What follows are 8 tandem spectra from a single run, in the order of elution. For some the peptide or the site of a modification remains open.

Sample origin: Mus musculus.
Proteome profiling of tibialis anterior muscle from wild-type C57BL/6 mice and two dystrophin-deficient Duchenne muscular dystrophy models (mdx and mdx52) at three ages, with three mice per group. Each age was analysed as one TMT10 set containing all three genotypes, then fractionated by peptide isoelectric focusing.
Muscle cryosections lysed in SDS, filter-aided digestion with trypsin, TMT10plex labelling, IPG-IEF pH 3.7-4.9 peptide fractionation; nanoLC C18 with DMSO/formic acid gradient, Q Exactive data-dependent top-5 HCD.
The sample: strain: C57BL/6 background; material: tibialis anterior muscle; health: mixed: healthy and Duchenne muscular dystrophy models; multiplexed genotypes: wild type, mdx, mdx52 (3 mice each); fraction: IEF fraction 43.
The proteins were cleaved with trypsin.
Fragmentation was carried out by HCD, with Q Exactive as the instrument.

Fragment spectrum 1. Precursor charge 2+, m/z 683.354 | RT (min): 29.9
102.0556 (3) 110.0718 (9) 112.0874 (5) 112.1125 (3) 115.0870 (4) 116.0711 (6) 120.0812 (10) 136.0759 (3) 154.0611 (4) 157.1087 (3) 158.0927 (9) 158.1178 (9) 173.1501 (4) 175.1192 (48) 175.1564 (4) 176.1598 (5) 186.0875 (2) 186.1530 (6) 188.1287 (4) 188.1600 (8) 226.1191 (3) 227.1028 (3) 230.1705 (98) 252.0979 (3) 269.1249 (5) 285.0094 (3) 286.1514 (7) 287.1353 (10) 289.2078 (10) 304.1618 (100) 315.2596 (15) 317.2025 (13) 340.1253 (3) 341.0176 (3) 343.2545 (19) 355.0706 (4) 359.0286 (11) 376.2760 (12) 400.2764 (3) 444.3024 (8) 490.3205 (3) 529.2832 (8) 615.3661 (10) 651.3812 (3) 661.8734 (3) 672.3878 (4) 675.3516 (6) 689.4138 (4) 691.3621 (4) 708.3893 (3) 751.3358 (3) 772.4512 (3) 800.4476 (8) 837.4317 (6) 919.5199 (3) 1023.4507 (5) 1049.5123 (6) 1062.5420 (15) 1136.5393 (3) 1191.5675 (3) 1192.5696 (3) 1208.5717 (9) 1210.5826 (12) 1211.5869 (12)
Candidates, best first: none found

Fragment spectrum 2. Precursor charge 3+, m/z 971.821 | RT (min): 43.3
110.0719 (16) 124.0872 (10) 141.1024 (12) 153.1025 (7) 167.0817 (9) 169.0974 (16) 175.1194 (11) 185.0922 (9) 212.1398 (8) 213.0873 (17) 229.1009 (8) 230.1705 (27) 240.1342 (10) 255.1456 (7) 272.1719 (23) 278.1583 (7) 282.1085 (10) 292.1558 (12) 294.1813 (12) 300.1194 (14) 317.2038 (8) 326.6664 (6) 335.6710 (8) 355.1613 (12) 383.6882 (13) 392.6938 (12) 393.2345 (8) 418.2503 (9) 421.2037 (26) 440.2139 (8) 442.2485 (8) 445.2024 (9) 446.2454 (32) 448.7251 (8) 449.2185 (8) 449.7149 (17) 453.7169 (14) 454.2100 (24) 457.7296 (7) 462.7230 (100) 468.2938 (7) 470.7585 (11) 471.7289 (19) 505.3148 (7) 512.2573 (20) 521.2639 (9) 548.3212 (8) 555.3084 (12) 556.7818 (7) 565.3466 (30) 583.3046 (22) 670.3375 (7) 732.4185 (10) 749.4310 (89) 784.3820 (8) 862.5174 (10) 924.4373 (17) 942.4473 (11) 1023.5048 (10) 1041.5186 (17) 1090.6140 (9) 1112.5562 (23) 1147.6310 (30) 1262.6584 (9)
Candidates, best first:
1) (tmt)-SEHSNGTVAPDSPAADGPMLPSPPVPR picked at isotope +1	99%
Modifications: a TMT 6/10/11-plex tag on the N-terminus; Molecular formula: C122[13C]4H199N34[15N]O42S; Matched intensity: 83%; Source protein: Junctophilin-2 (Jph2, Q9ET78); Location: 168-194
Annotated peaks:
mz,ion
175.1194,y1+
272.1719,y2+
468.2938,y4+
565.3466,y5+
749.4310,y7+
862.5174,y8+
1090.6140,y10+
1147.6310,y11+
1262.6584,y12+
317.2038,b1+
446.2454,b2+
583.3046,b3+
292.1558,b3++
670.3375,b4+
335.6710,b4++
784.3820,b5+
392.6938,b5++
421.2037,b6++
942.4473,b7+
471.7289,b7++
1041.5186,b8+
521.2639,b8++
1112.5562,b9+
556.7818,b9++
255.1456,y2-NH3+
548.3212,y5-NH3+
326.6664,b4-H2O++
383.6882,b5-H2O++
924.4373,b7-H2O+
462.7230,b7-H2O++
1023.5048,b8-H2O+
512.2573,b8-H2O++
418.2503,a2+
555.3084,a3+
141.1024,int(AP-CO)
167.0817,int(SP-H2O)
169.0974,int(AP)
185.0922,int(SP)
213.0873,int(PD)
229.1009,int(PM)
240.1342,int(PAA)
282.1085,int(PDS-H2O)
294.1813,int(PPV)
300.1194,int(PDS)
355.1613,int(PAAD)
110.0719,Imm-H
230.1705,cleaved tag

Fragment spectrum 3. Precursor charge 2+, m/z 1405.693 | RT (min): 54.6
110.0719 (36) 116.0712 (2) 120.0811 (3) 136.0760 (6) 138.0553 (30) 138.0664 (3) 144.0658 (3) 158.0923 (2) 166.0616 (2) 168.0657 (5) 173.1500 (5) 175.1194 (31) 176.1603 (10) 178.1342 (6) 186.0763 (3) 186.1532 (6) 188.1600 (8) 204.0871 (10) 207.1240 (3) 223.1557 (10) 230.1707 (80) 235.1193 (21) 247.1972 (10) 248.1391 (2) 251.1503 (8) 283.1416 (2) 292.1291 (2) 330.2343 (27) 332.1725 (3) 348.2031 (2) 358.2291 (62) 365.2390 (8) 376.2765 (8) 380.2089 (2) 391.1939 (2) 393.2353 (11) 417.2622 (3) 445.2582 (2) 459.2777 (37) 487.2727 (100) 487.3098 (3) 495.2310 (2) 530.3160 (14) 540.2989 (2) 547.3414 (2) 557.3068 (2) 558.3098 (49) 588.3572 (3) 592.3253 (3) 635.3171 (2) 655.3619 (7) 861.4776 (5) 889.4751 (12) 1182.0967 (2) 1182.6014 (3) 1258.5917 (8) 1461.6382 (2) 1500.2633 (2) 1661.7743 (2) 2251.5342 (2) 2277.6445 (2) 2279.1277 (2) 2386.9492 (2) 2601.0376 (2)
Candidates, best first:
1) (tmt)-QEAPPHIFSISDNAYQFMLTDR picked at isotope +1	25%
2) (tmt)-QEAPPHIFSISDN(deam)AYQFMLTDR	15%
3) (tmt)-QEAPPHIFSISDNAYQ(deam)FMLTDR	15%
Annotated peaks under the best match:
mz,ion
175.1194,y1+
391.1939,y3+
635.3171,y5+
1258.5917,y10+
358.2291,b1+
487.2727,b2+
558.3098,b3+
655.3619,b4+
889.4751,b6+
158.0923,y1-NH3+
540.2989,b3-H2O+
330.2343,a1+
459.2777,a2+
530.3160,a3+
861.4776,a6+
207.1240,int(PH-CO)
223.1557,int(HI-CO)
235.1193,int(PH)
251.1503,int(HI)
292.1291,int(YQ)
332.1725,int(PPH)
348.2031,int(PHI)
445.2582,int(PPHI)
592.3253,int(PPHIF)
110.0719,Imm-H
120.0811,Imm-F
136.0760,Imm-Y
230.1707,cleaved tag

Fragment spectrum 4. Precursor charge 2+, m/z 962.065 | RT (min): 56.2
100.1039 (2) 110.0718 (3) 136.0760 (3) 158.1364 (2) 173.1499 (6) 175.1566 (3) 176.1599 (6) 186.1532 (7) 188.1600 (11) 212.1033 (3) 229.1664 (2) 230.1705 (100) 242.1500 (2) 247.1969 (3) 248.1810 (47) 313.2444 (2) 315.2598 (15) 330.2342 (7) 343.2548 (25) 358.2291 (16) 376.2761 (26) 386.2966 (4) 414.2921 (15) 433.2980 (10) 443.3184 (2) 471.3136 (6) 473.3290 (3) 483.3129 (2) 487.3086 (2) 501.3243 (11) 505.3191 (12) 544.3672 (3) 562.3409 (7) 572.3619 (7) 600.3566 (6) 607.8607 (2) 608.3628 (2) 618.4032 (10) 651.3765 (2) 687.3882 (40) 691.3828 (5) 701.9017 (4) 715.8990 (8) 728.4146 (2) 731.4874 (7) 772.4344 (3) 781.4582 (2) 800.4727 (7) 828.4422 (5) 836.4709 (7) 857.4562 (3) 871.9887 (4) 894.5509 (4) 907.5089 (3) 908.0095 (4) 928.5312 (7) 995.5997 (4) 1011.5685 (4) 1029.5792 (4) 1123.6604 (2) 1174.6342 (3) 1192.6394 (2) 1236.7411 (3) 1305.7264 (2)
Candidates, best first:
1) GAINSK(tmt)QLTYLEK(tmt)	80%
2) GAINSK(tmt)QTLYLEK(tmt)	10%
The peaks leave doubt about the order of one residue pair.
Annotated peaks under the best match:
mz,ion
376.2761,y1+
505.3191,y2+
618.4032,y3+
781.4582,y4+
995.5997,y6+
1123.6604,y7+
562.3409,y7++
242.1500,b3+
800.4727,b6+
928.5312,b7+
1305.7264,b10+
487.3086,y2-H2O+
136.0760,Imm-Y
230.1705,cleaved tag

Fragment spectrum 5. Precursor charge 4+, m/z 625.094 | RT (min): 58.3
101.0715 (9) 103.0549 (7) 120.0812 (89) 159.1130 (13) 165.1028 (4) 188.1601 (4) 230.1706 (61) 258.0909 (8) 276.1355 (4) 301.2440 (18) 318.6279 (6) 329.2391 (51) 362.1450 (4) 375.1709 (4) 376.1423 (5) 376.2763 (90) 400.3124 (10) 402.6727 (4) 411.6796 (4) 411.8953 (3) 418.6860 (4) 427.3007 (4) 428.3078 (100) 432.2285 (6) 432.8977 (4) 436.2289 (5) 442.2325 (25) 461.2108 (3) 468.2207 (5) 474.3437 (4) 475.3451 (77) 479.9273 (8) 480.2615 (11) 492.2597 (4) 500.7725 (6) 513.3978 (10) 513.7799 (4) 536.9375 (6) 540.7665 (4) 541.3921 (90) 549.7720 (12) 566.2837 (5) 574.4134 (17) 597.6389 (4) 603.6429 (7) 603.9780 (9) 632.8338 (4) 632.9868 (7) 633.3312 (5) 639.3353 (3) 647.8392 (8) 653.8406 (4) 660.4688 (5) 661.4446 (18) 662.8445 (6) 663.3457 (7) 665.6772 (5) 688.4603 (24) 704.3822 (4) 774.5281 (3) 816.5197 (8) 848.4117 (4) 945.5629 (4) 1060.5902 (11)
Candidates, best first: unidentified

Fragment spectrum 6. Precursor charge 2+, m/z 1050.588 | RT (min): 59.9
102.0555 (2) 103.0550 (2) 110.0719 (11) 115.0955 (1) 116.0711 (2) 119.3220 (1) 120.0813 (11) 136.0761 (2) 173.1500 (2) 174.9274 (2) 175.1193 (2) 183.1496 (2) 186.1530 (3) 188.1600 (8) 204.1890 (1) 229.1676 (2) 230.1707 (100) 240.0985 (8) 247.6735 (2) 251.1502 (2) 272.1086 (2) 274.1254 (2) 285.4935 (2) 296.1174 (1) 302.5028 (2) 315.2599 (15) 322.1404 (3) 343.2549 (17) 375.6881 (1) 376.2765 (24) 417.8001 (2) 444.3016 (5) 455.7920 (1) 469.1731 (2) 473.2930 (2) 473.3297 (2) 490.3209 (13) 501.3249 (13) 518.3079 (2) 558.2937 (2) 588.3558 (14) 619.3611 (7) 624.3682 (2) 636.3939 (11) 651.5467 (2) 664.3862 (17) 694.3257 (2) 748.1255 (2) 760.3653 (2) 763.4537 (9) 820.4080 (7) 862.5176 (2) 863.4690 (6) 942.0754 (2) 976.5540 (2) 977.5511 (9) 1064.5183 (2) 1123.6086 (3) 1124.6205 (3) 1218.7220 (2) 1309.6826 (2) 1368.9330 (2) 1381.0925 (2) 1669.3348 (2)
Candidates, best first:
1) (tmt)-ITGYVVDFLTE(me)ENK(tmt)	85%
Modifications: a TMT 6/10/11-plex tag on the N-terminus, methylation on E11 and a TMT 6/10/11-plex tag on K14; Molecular formula: C91[13C]8H156N18[15N]2O29; Matched intensity: 71%; Source protein: Titin (Ttn, A2ASS6); Location: 21704-21717
Annotated peaks:
mz,ion
376.2765,y1+
490.3209,y2+
619.3611,y3+
863.4690,y5+
976.5540,y6+
1123.6086,y7+
343.2549,b1+
444.3016,b2+
501.3249,b3+
664.3862,b4+
763.4537,b5+
862.5176,b6+
977.5511,b7+
1124.6205,b8+
473.2930,y2-NH3+
315.2599,a1+
473.3297,a3+
636.3939,a4+
322.1404,int(TGY)
102.0555,Imm-E
120.0813,Imm-F
136.0761,Imm-Y
230.1707,cleaved tag

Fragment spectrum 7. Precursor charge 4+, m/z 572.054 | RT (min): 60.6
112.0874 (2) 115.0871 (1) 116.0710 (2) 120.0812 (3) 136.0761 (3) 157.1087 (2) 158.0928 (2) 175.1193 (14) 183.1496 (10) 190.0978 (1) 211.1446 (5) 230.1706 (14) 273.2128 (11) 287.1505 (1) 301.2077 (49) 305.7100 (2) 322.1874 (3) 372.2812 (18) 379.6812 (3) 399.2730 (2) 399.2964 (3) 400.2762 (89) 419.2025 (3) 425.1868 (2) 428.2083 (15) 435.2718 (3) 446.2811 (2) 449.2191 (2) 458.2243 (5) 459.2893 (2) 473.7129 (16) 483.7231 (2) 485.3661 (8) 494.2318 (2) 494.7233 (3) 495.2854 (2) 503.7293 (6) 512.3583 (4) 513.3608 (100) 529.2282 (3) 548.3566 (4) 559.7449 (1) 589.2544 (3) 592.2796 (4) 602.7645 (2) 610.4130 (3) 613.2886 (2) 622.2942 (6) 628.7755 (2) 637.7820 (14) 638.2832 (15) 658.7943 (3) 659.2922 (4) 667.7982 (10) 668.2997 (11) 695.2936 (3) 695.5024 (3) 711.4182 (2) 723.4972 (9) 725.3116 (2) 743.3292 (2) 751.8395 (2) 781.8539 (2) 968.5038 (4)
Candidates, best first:
1) (tmt)-AVLPLLDAQEPC(cam)YLLFR with a calcium ion in place of two protons (+37.947 Da); the site is not settled	90%
Source protein: Twinfilin-2 (Twf2, Q9Z0P5); Location: 56-72
Annotated peaks:
mz,ion
175.1193,y1+
322.1874,y2+
435.2718,y3+
548.3566,y4+
711.4182,y5+
968.5038,y7+
725.3116,y11++
781.8539,y12++
301.2077,b1+
400.2762,b2+
513.3608,b3+
610.4130,b4+
723.4972,b5+
157.1087,y1-H2O+
158.0928,y1-NH3+
273.2128,a1+
372.2812,a2+
485.3661,a3+
695.5024,a5+
183.1496,int(LP-CO)
211.1446,int(LP)
112.0874,Imm-R-NH3
120.0812,Imm-F
136.0761,Imm-Y
230.1706,cleaved tag

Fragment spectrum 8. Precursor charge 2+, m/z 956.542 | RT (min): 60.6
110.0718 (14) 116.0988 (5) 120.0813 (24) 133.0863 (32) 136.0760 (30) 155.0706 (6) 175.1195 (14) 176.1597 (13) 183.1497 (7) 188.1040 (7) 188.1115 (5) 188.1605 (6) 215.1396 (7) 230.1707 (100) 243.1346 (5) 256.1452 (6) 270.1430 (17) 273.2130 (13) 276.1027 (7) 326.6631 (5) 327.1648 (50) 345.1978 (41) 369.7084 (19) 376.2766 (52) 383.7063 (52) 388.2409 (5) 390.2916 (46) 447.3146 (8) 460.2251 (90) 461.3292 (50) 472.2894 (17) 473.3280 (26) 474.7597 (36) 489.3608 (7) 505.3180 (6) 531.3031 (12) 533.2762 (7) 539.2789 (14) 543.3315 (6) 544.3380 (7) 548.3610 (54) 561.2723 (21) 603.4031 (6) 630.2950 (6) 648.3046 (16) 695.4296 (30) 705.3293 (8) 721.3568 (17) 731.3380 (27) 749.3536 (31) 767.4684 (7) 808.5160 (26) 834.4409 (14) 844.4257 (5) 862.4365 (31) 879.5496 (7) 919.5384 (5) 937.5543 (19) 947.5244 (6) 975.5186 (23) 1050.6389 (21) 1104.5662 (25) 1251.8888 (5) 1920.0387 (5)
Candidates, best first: unknown